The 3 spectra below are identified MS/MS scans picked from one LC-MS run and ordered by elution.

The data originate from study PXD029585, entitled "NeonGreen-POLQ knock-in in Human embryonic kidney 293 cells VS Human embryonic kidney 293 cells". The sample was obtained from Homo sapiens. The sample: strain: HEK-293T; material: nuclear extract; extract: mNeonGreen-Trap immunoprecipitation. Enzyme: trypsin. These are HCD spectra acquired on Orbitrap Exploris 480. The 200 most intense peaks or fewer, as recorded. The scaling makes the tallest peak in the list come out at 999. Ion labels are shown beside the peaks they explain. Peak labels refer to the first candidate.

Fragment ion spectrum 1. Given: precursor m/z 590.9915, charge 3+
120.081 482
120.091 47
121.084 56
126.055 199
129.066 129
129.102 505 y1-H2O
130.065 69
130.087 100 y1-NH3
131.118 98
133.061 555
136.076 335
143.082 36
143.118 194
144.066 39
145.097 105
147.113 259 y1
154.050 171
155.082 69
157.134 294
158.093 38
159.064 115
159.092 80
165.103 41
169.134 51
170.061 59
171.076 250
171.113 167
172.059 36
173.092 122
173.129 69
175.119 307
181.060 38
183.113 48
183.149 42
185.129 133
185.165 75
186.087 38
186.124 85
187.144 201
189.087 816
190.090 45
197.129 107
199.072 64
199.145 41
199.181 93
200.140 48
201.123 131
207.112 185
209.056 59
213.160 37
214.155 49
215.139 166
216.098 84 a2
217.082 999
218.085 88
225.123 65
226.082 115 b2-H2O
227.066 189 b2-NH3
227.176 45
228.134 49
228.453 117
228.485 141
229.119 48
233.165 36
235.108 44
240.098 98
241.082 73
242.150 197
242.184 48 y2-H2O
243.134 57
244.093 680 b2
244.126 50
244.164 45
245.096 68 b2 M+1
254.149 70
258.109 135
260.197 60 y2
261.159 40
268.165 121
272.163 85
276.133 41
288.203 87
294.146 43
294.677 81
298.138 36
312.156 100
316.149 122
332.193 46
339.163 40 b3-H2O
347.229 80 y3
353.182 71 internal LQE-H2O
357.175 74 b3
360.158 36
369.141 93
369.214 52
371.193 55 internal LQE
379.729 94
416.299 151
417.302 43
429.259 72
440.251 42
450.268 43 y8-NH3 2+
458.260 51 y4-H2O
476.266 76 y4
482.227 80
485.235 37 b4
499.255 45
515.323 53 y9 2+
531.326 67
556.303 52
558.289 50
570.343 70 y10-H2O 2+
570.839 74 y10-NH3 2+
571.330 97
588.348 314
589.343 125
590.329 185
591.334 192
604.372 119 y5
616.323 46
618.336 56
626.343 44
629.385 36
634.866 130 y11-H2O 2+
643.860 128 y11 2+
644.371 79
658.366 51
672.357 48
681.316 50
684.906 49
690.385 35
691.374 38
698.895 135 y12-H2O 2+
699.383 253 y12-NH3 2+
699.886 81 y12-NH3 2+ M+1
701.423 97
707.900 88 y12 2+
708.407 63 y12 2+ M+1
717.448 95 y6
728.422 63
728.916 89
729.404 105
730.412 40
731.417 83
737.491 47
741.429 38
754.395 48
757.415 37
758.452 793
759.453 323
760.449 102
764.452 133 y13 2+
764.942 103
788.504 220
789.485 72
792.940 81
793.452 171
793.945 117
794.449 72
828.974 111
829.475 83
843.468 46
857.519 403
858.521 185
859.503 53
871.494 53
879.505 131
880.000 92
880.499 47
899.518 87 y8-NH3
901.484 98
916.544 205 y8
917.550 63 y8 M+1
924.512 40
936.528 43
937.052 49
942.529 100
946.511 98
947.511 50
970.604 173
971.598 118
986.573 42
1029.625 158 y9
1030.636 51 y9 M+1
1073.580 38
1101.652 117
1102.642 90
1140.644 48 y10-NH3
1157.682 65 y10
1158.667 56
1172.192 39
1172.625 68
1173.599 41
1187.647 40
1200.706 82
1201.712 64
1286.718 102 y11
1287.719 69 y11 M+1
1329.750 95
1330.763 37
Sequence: DQLQEQLQALKESLK
Chance of being right: 99%
Probably mixed in: SEVATLTAAGKEVMLVGIGDKIR, charge 4, m/z 590.33; its peaks: 175.12 (y1), 217.08 (b2), 288.20 (y2), 316.15 (b3), 416.30 (y3), 531.33 (y4), 588.35 (y5), 701.42 (y6), 758.45 (y7), 857.52 (y8), 970.60 (y9), 1200.71 (y11), 1329.75 (y12)

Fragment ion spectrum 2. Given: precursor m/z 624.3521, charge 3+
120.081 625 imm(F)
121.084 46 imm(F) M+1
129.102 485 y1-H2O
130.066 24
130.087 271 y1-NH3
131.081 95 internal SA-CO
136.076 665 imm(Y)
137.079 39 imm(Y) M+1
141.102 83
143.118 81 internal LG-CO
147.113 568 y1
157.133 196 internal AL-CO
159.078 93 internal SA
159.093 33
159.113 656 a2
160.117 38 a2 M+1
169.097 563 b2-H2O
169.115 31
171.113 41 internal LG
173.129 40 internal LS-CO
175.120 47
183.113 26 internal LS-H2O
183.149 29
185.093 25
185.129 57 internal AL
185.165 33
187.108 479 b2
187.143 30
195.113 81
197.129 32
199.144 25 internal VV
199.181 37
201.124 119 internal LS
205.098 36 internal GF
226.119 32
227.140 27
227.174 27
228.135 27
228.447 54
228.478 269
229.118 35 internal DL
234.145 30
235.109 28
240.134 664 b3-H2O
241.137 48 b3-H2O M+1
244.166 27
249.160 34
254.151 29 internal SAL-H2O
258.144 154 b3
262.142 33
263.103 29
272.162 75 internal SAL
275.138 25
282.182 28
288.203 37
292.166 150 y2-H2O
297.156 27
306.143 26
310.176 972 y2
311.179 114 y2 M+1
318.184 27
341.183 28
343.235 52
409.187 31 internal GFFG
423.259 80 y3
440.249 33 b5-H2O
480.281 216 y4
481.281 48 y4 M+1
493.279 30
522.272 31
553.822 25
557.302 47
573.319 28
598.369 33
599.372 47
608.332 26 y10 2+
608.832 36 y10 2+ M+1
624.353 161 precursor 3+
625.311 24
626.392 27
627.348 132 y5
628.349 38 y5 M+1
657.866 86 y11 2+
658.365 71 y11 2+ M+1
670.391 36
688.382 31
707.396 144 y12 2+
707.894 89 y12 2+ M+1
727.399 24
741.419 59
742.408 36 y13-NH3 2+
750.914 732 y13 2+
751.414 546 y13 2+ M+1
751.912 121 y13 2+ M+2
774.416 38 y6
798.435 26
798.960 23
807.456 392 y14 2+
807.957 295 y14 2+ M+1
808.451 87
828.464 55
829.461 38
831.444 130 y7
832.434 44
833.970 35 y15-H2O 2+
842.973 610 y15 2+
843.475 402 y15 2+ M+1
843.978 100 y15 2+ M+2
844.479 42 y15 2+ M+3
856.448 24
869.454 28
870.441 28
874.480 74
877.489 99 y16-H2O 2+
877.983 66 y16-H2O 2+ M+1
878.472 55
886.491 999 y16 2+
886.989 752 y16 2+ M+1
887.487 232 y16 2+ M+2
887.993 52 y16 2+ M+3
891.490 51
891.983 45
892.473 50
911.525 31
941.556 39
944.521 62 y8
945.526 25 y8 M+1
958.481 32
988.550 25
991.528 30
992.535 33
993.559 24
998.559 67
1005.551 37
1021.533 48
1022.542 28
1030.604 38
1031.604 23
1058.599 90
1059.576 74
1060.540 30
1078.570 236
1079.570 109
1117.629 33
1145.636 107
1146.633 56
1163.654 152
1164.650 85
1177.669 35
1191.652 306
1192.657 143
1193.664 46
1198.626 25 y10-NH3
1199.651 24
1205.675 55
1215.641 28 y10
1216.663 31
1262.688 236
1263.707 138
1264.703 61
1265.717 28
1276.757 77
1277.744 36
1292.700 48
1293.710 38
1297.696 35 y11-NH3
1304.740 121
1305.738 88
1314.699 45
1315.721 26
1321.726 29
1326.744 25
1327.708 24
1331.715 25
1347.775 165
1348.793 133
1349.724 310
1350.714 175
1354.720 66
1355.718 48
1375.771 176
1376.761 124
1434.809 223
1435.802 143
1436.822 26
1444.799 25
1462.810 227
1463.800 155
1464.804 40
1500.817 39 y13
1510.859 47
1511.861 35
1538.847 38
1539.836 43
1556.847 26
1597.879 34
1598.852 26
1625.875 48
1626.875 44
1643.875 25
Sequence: VSALSVVRDLGFFGIYK
Chance of being right: 99%

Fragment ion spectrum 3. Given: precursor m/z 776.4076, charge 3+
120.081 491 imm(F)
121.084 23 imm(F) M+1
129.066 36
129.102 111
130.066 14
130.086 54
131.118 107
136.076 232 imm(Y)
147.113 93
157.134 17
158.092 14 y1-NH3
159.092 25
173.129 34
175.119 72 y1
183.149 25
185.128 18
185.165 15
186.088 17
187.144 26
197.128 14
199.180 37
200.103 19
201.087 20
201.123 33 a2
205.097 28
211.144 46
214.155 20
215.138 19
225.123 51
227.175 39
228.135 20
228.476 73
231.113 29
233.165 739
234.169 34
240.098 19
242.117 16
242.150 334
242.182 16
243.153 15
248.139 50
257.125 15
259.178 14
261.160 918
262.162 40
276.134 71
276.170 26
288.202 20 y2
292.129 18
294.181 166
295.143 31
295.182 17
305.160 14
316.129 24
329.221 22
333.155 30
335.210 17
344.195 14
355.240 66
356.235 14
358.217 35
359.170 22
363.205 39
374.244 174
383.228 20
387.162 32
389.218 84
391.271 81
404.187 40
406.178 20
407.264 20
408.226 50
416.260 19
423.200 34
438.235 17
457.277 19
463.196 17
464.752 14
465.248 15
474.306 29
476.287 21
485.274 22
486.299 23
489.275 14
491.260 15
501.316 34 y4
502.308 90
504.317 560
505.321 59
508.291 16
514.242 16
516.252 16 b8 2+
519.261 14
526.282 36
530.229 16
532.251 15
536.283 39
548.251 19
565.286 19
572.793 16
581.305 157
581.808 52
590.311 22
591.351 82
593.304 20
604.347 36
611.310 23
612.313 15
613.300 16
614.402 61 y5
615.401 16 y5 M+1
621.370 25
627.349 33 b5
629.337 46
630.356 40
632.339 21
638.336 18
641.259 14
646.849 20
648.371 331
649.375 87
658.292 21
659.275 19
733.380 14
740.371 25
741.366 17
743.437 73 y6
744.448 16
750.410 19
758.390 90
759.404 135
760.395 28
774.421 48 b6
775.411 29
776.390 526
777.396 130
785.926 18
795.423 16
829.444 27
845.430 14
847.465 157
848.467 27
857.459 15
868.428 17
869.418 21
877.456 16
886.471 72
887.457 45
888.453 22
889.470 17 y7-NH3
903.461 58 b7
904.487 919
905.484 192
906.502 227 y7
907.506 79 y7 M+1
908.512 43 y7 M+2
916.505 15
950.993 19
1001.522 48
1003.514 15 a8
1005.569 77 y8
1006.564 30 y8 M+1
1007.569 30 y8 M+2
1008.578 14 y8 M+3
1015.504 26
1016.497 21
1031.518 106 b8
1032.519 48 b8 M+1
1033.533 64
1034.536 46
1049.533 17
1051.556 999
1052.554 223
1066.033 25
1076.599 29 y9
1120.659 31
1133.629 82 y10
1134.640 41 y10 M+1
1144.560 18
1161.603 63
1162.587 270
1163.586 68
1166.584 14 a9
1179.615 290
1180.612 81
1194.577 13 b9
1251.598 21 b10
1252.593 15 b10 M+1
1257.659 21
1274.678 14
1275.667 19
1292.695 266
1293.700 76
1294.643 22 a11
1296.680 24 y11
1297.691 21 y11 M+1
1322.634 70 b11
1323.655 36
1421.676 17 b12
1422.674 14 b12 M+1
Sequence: DLRELFEQYGAVYEINVLR
Chance of being right: 99%